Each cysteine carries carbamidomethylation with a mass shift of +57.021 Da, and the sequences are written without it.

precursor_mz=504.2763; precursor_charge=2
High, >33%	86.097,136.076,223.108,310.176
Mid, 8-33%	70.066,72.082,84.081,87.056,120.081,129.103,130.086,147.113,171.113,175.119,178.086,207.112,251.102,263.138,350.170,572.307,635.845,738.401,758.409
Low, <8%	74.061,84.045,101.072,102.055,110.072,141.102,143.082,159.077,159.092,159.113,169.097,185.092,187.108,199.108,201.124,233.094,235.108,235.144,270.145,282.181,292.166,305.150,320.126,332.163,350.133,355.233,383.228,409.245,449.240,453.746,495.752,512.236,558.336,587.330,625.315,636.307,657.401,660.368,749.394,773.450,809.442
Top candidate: TPALISDYK (confidence 0.99)
Modifications: none
Organism: Mus musculus
Stretches of unproven order: S6-D7
What each peak is:
70.066	immonium P
74.061	a1
84.081	immonium K-NH3
86.097	immonium L/I
129.103	y1-H2O
130.086	y1-NH3
136.076	immonium Y
141.102	internal-PA-CO
147.113	y1
169.097	internal-PA
171.113	a2
199.108	b2
201.124	internal-IS
270.145	b3
282.181	internal-PAL
292.166	y2-H2O
310.176	y2
355.233	a4
383.228	b4
453.746	y8++
512.236	y4
625.315	y5
738.401	y6
809.442	y7

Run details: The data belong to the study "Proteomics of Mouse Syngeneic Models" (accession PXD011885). Origin (species): Mus musculus. Experimental condition: strain: LLCsr; tumor type: lung cancer; extract: membrane-enriched fraction. Protein cleavage by trypsin. Fragmentation by HCD; spectra measured on Q Exactive.